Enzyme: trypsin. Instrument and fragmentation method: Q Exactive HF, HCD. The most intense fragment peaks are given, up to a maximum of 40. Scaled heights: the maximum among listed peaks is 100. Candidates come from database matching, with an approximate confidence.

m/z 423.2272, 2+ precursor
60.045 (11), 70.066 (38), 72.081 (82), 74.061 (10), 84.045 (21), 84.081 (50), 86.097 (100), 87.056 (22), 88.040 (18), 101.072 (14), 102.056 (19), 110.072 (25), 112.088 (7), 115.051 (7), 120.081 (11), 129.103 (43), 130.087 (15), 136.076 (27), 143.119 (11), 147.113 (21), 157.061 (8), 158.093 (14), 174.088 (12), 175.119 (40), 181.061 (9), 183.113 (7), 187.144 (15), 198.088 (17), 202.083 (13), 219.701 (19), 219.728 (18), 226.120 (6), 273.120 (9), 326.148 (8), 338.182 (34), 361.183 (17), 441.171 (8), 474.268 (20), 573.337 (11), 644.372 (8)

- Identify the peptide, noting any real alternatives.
  NSAVIGER (99%)

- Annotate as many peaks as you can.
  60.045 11 immonium S
70.066 38 unassigned
72.081 82 immonium V
74.061 10 unassigned
84.045 21 immonium E-H2O
84.081 50 unassigned
86.097 100 immonium L/I
87.056 22 a(1)
88.040 18 unassigned
101.072 14 unassigned
102.056 19 immonium E
110.072 25 unassigned
112.088 7 immonium R-NH3
115.051 7 unassigned
120.081 11 unassigned
129.103 43 unassigned
130.087 15 unassigned
136.076 27 unassigned
143.119 11 unassigned
147.113 21 unassigned
157.061 8 unassigned
158.093 14 y(1)-NH3
174.088 12 a(2)
175.119 40 y(1)
181.061 9 unassigned
183.113 7 unassigned
187.144 15 unassigned
198.088 17 unassigned
202.083 13 b(2)
219.701 19 unassigned
219.728 18 unassigned
226.120 6 unassigned
273.120 9 b(3)
326.148 8 unassigned
338.182 34 unassigned
361.183 17 y(3)
441.171 8 unassigned
474.268 20 y(4)
573.337 11 y(5)
644.372 8 y(6)